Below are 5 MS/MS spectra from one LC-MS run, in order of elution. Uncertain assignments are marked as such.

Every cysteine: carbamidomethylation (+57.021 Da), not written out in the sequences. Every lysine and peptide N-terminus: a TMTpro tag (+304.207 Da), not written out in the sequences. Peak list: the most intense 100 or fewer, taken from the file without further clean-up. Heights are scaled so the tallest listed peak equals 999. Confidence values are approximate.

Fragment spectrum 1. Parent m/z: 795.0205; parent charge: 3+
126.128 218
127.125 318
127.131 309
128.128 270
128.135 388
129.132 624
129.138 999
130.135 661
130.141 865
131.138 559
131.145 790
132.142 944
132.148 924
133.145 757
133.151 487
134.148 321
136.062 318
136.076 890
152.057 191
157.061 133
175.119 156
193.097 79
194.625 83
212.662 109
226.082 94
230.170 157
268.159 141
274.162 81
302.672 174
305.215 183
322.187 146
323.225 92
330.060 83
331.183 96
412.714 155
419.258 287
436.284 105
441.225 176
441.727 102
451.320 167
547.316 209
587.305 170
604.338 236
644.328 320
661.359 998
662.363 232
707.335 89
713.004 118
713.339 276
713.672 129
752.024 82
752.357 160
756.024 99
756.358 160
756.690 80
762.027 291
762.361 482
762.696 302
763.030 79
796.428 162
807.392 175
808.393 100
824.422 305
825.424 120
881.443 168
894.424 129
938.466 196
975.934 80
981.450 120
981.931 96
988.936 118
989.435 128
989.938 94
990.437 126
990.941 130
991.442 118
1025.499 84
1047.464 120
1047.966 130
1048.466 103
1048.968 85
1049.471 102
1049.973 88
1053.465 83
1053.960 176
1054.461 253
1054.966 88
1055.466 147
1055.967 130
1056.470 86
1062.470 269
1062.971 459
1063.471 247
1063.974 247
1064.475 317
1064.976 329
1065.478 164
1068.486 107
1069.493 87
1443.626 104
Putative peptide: NQGGYGGSSSSSSYGS(ph)GRRF isolated at M+1
Assignment confidence: toss-up
Other contenders: NQGGYGGSSSSSS(ph)YGSGRRF isolated at M+1, long shot; NQGGYGGSSSSS(ph)SYGSGRRF isolated at M+1, long shot
Localization is not certain.
Peak identities (top candidate): 322.187 -> y2; 268.159 -> y4++; 419.258 -> b1; 547.316 -> b2; 604.338 -> b3; 661.359 -> b4; 824.422 -> b5; 881.443 -> b6; 938.466 -> b7; 1025.499 -> b8; 302.672 -> y5-H3PO4++; 331.183 -> y6-H3PO4++; 412.714 -> y7-H3PO4++; 587.305 -> b3-NH3; 644.328 -> b4-NH3; 807.392 -> b5-NH3; 1443.626 -> b13-NH3; 796.428 -> a5; 762.027 -> parent-H3PO4+++; 136.076 -> immonium Y; 305.215 -> intact tag; 126.128 -> reporter ion; 127.125 -> reporter ion; 127.131 -> reporter ion; 128.128 -> reporter ion; 128.135 -> reporter ion; 129.132 -> reporter ion; 129.138 -> reporter ion; 130.135 -> reporter ion; 130.141 -> reporter ion; 131.138 -> reporter ion; 131.145 -> reporter ion; 132.142 -> reporter ion; 132.148 -> reporter ion; 133.145 -> reporter ion; 133.151 -> reporter ion; 134.148 -> reporter ion; 662.363 -> b4 M+1; 762.361 -> parent-H3PO4+++ M+1; 762.696 -> parent-H3PO4+++ M+2; 763.030 -> parent-H3PO4+++ M+3; 808.393 -> b5-NH3 M+1; 825.424 -> b5 M+1

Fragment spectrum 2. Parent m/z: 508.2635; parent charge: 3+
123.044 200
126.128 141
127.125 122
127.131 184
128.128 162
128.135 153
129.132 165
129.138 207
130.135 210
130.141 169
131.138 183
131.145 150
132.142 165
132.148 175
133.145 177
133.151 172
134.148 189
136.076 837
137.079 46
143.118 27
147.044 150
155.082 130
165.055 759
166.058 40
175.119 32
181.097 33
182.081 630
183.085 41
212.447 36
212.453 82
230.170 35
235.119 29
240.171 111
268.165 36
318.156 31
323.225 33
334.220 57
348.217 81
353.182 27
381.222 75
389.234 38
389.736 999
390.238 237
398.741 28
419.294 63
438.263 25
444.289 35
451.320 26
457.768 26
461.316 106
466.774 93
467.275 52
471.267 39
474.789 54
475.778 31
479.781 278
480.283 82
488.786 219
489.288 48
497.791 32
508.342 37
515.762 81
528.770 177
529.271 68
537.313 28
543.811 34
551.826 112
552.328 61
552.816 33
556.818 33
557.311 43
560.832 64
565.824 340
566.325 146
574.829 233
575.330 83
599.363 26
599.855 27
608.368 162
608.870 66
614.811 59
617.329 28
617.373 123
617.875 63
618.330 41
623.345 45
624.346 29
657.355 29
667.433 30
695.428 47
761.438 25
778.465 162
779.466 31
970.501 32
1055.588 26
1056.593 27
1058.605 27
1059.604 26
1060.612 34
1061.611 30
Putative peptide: RPHT(ph)PTPGIY
Assignment confidence: very likely
Peak identities: 182.081 -> y1; 461.316 -> b1; 695.428 -> b3; 348.217 -> b3++; 614.811 -> b8++; 778.465 -> b4-H3PO4; 389.736 -> b4-H3PO4++; 438.263 -> b5-H3PO4++; 488.786 -> b6-H3PO4++; 528.770 -> b6-H2O++; 537.313 -> b7-H3PO4++; 565.824 -> b8-H3PO4++; 667.433 -> a3; 155.082 -> int. PG; 235.119 -> int. PH; 268.165 -> int. PGI; 353.182 -> int. PTPG; 136.076 -> immonium Y; 126.128 -> reporter ion; 127.125 -> reporter ion; 127.131 -> reporter ion; 128.128 -> reporter ion; 128.135 -> reporter ion; 129.132 -> reporter ion; 129.138 -> reporter ion; 130.135 -> reporter ion; 130.141 -> reporter ion; 131.138 -> reporter ion; 131.145 -> reporter ion; 132.142 -> reporter ion; 132.148 -> reporter ion; 133.145 -> reporter ion; 133.151 -> reporter ion; 134.148 -> reporter ion; 137.079 -> immonium Y M+1; 183.085 -> y1 M+1; 390.238 -> b4-H3PO4++ M+1; 489.288 -> b6-H3PO4++ M+1; 529.271 -> b6-H2O++ M+1; 566.325 -> b8-H3PO4++ M+1; 779.466 -> b4-H3PO4 M+1

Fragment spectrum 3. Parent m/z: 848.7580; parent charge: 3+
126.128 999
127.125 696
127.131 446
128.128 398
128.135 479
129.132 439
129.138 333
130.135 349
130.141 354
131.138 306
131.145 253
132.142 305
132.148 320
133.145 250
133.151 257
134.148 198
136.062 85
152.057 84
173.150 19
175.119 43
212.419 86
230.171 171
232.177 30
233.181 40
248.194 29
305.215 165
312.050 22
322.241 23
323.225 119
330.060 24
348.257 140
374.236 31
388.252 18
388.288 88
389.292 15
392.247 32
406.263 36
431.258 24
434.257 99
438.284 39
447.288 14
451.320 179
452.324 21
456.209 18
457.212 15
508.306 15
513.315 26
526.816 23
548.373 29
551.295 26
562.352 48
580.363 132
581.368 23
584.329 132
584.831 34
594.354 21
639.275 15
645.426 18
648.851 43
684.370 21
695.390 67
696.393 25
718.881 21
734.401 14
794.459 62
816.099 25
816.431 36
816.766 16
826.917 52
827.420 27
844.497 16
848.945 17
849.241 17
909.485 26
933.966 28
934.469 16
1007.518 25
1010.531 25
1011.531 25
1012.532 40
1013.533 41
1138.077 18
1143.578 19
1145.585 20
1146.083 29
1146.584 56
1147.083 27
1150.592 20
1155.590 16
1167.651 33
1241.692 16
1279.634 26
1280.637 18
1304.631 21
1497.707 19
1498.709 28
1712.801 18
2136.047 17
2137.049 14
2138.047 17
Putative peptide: EGKEDEAS(ph)TDVDEK
Assignment confidence: near certain
Peak identities: 451.320 -> y1; 580.363 -> y2; 695.390 -> y3; 794.459 -> y4; 909.485 -> y5; 1010.531 -> y6; 434.257 -> b1; 526.816 -> b4++; 1167.651 -> b5; 584.329 -> b5++; 648.851 -> b6++; 684.370 -> b7++; 562.352 -> y2-H2O; 1150.592 -> y8-H3PO4; 1279.634 -> y9-H3PO4; 718.881 -> b8-H3PO4++; 826.917 -> b10-H3PO4++; 933.966 -> b12-H3PO4++; 406.263 -> a1; 816.099 -> parent-H3PO4+++; 734.401 -> int. GKED; 305.215 -> intact tag; 126.128 -> reporter ion; 127.125 -> reporter ion; 127.131 -> reporter ion; 128.128 -> reporter ion; 128.135 -> reporter ion; 129.132 -> reporter ion; 129.138 -> reporter ion; 130.135 -> reporter ion; 130.141 -> reporter ion; 131.138 -> reporter ion; 131.145 -> reporter ion; 132.142 -> reporter ion; 132.148 -> reporter ion; 133.145 -> reporter ion; 133.151 -> reporter ion; 134.148 -> reporter ion; 452.324 -> y1 M+1; 581.368 -> y2 M+1; 584.831 -> b5++ M+1; 696.393 -> y3 M+1; 816.431 -> parent-H3PO4+++ M+1; 816.766 -> parent-H3PO4+++ M+2; 827.420 -> b10-H3PO4++ M+1; 934.469 -> b12-H3PO4++ M+1; 1011.531 -> y6 M+1; 1280.637 -> y9-H3PO4 M+1

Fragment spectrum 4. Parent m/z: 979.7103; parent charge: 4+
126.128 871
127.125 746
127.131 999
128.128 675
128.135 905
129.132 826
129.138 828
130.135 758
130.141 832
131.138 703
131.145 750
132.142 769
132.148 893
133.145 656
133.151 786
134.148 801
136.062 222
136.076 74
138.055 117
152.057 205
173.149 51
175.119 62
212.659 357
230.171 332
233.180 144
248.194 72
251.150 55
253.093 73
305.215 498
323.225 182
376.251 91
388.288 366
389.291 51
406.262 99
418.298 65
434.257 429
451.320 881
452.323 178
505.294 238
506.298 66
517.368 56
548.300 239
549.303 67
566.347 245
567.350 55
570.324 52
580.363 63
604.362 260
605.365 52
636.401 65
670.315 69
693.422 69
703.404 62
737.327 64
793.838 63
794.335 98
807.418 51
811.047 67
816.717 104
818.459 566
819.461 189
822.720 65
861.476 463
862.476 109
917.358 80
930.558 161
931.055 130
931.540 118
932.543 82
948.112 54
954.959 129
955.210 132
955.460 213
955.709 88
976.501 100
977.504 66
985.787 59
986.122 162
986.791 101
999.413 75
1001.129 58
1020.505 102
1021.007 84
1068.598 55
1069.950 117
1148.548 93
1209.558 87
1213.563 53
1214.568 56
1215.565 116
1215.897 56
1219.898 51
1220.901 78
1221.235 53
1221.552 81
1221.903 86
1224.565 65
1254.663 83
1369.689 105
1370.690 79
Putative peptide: EAVVDLHADDS(ph)RISEDETERNGDDGTHDK isolated at M+2
Assignment confidence: long shot
Other contenders: EAVVDLHADDSRIS(ph)EDETERNGDDGTHDK isolated at M+2, long shot; EAVVDLHADDS(ph)RISEDETERN(deam)GDDGTHDK isolated at M+1, long shot; EAVVDLHADDSRISEDET(ph)ERNGDDGTHDK isolated at M+2, long shot
Peak identities (top candidate): 451.320 -> y1; 566.347 -> y2; 703.404 -> y3; 861.476 -> y5; 976.501 -> y6; 1148.548 -> y8; 434.257 -> b1; 505.294 -> b2; 604.362 -> b3; 818.459 -> b5; 931.540 -> b6; 1068.598 -> b7; 570.324 -> b8++; 1254.663 -> b9; 1369.689 -> b10; 406.262 -> a1; 305.215 -> intact tag; 126.128 -> reporter ion; 127.125 -> reporter ion; 127.131 -> reporter ion; 128.128 -> reporter ion; 128.135 -> reporter ion; 129.132 -> reporter ion; 129.138 -> reporter ion; 130.135 -> reporter ion; 130.141 -> reporter ion; 131.138 -> reporter ion; 131.145 -> reporter ion; 132.142 -> reporter ion; 132.148 -> reporter ion; 133.145 -> reporter ion; 133.151 -> reporter ion; 134.148 -> reporter ion; 452.323 -> y1 M+1; 506.298 -> b2 M+1; 567.350 -> y2 M+1; 605.365 -> b3 M+1; 819.461 -> b5 M+1; 862.476 -> y5 M+1; 932.543 -> b6 M+1; 977.504 -> y6 M+1; 1370.690 -> b10 M+1

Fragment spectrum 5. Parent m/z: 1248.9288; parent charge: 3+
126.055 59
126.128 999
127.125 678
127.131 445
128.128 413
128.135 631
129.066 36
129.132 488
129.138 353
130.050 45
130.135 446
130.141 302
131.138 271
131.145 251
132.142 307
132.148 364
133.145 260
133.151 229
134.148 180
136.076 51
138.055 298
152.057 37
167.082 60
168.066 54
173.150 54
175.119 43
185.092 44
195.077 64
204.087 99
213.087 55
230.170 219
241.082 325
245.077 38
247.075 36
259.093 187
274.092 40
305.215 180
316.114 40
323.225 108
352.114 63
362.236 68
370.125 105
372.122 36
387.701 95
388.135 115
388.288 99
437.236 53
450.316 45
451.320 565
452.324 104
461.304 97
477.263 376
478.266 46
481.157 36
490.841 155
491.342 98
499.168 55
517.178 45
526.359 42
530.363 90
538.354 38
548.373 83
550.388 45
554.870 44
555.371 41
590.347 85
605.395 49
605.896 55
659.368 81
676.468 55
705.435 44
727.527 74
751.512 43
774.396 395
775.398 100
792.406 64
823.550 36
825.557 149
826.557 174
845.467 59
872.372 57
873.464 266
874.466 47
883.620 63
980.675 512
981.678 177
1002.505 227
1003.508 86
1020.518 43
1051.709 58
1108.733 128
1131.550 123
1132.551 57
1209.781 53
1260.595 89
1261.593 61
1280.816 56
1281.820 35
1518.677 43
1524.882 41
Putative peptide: GDLS(ph)DVEEEEEEEMDVDEATGAPKK isolated at M+1
Assignment confidence: near certain
Peak identities: 451.320 -> y1; 883.620 -> y2; 980.675 -> y3; 490.841 -> y3++; 1051.709 -> y4; 526.359 -> y4++; 1108.733 -> y5; 554.870 -> y5++; 1209.781 -> y6; 605.395 -> y6++; 1280.816 -> y7; 705.435 -> y8++; 1524.882 -> y9; 362.236 -> b1; 477.263 -> b2; 590.347 -> b3; 872.372 -> b5; 659.368 -> b4-H3PO4; 774.396 -> b5-H3PO4; 873.464 -> b6-H3PO4; 1002.505 -> b7-H3PO4; 1131.550 -> b8-H3PO4; 1260.595 -> b9-H3PO4; 1518.677 -> b11-H3PO4; 129.066 -> int. GA; 241.082 -> int. EE-H2O; 245.077 -> int. DE; 247.075 -> int. MD; 259.093 -> int. EE; 316.114 -> int. DEA; 370.125 -> int. EEE-H2O; 388.135 -> int. EEE; 517.178 -> int. EEEE; 530.363 -> int. PK; 305.215 -> intact tag; 126.128 -> reporter ion; 127.125 -> reporter ion; 127.131 -> reporter ion; 128.128 -> reporter ion; 128.135 -> reporter ion; 129.132 -> reporter ion; 129.138 -> reporter ion; 130.135 -> reporter ion; 130.141 -> reporter ion; 131.138 -> reporter ion; 131.145 -> reporter ion; 132.142 -> reporter ion; 132.148 -> reporter ion; 133.145 -> reporter ion; 133.151 -> reporter ion; 134.148 -> reporter ion; 452.324 -> y1 M+1; 478.266 -> b2 M+1; 491.342 -> y3++ M+1; 555.371 -> y5++ M+1; 605.896 -> y6++ M+1; 775.398 -> b5-H3PO4 M+1; 874.466 -> b6-H3PO4 M+1; 981.678 -> y3 M+1; 1003.508 -> b7-H3PO4 M+1; 1132.551 -> b8-H3PO4 M+1; 1261.593 -> b9-H3PO4 M+1; 1281.820 -> y7 M+1

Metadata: Species: Mus musculus. The sample: run type: fraction series; material: leukemia cells from xenograft; health: CRLF2-rearranged Ph-like B-cell acute lymphoblastic leukemia; treatment: ruxolitinib in vivo; extract: TiO2 phosphopeptide enrichment; mixed channels: ruxolitinib 0, 3, 7, 28, 56 days in two xenograft models; fraction: 11. The proteins were cleaved with trypsin. For these measurements the instrument was Q Exactive HF and fragmentation was done by HCD.